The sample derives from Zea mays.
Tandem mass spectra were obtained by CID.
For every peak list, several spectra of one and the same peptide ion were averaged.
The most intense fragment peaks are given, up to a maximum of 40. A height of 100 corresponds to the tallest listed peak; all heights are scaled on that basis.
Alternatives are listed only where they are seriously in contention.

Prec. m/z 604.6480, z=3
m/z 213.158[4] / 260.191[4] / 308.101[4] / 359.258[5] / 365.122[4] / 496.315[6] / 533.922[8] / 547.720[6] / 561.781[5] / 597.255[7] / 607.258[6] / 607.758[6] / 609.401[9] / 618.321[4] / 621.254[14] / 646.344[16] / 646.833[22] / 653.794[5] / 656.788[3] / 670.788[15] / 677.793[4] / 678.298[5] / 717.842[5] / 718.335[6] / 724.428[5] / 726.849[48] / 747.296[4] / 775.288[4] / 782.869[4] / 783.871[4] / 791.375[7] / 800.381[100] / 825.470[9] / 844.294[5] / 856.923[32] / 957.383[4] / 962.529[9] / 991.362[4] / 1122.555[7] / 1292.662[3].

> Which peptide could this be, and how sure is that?
VLFC[Carbamidomethyl]GLC[Carbamidomethyl]HTDLHVIK
Reliability: 0.99

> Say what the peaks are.
m/z 213.158: b2
m/z 260.191: y2
m/z 308.101: int FC[Carbamidomethyl]
m/z 359.258: y3
m/z 365.122: int FC[Carbamidomethyl]G
m/z 496.315: y4
m/z 533.922: y13+++
m/z 561.781: y9++
m/z 609.401: y5
m/z 618.321: y10++
m/z 646.833: y11++
m/z 717.842: y12-H2O++
m/z 718.335: y12-H2O++ isotope
m/z 724.428: y6
m/z 726.849: y12++
m/z 791.375: y13-H2O++
m/z 800.381: y13++
m/z 825.470: y7
m/z 856.923: y14++
m/z 962.529: y8
m/z 1122.555: y9
m/z 1292.662: y11